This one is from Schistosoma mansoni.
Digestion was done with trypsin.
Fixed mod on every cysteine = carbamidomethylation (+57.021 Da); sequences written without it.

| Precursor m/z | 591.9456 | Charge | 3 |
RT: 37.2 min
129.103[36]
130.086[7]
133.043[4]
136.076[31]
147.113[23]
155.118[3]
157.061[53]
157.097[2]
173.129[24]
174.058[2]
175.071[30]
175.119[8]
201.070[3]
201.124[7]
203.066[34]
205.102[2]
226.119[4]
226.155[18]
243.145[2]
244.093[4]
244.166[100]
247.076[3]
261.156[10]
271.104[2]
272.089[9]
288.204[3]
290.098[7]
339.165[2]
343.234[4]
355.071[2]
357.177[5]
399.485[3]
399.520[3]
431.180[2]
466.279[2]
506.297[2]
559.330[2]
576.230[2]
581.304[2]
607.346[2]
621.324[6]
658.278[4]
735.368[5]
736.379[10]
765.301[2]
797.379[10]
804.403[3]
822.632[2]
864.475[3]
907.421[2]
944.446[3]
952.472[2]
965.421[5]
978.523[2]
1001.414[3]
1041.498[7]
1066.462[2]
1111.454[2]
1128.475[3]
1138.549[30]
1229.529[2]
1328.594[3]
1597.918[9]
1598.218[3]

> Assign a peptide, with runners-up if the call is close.
SDSLDDYNKETYVPK
Reliability: 99%

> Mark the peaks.
mz,ion
129.10,y1-H2O
130.09,y1-NH3
136.08,Imm-Y
147.11,y1
173.13,SL-CO internal
175.07,a2
201.12,SL internal
203.07,b2
226.16,y2-H2O
243.15,NK internal
244.17,y2
272.09,b3-H2O
290.10,b3
343.23,y3
431.18,DSLD internal
506.30,y4
607.35,y5
864.48,y7
978.52,y8

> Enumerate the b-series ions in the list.
b2 and b3.

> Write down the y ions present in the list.
y1, y2, y3, y4, y5, y7 and y8.

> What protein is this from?
Epsin 4/enthoprotin, putative (A0A3Q0KN75), residues 187 to 201.